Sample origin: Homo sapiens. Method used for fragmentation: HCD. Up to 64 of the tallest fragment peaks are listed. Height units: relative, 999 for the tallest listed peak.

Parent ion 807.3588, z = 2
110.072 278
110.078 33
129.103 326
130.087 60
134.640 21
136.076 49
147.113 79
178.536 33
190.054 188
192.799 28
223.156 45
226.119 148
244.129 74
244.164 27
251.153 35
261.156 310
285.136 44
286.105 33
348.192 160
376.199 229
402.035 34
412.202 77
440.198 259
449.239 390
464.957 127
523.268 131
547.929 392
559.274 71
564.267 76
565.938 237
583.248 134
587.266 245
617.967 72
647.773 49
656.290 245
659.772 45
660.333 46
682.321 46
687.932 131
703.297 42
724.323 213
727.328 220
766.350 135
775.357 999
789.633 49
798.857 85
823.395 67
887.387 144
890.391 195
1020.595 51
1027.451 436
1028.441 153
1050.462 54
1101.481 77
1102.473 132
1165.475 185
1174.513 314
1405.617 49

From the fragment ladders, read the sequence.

Precursor m/z 807.3588, charge 2+, neutral mass 1612.703 Da.

y-ion series, C-terminus onward, starting at 19.018 (water plus a proton):
y1 147.113: +128.095 = K
y2 261.156: +114.043 = N
y3 348.192: +87.036 = S
y4 449.239: +101.047 = T
y5 564.267: +115.028 = D
y6 727.328: +163.061 = Y
y7 890.391: +163.063 = Y
y8 1027.451: +137.060 = H
y9 1174.513: +147.062 = F
Going from the last y ion to the whole peptide (MH+): 439.20 = unidentified residues

The b series is read from the N-terminus and starts from a proton (1.007):
b1 190.054: +189.047 = M(+15.99) with the terminal +42.01
b3 440.198: +250.144 = a gap that fits H + L/I (order open)
b4 587.266: +147.068 = F
b5 724.323: +137.057 = H
b6 887.387: +163.064 = Y
b7 1050.462: +163.075 = Y
b8 1165.475: +115.013 = D

Reading, N- to C-terminus: [+42.0106]-M[+15.9949][250.144 Da]FHYYDTSNK (unresolved stretches are given as masses).

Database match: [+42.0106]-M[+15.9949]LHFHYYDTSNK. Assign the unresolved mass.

250.144: LH, 250.143 by calculation
The whole peptide comes to 1612.698 Da, against 1612.703 measured.

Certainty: confident
Matched peaks: immonium H 110.072, y1-H2O+ 129.103, y1-NH3+ 130.087, immonium Y 136.076, y1+ 147.113, b1+ 190.054, internal LH-CO 223.156, y2-NH3+ 244.129, internal LH 251.153, y2+ 261.156, internal HF 285.136, y3+ 348.192, b3-CH4SO+ 376.199, a3+ 412.202, b3+ 440.198, y4+ 449.239, b4-CH4SO+ 523.268, a4+ 559.274, y5+ 564.267, b8++ 583.248, b4+ 587.266, y10-NH3++ 647.773, y10++ 656.290, b5+ 724.323, y6+ 727.328, precursor-CH4SO++ 775.357, precursor-NH3++ 798.857, b6-CH4SO+ 823.395, b6+ 887.387, y7+ 890.391, y8+ 1027.451, b7+ 1050.462, b8-CH4SO+ 1101.481, b8+ 1165.475, y9+ 1174.513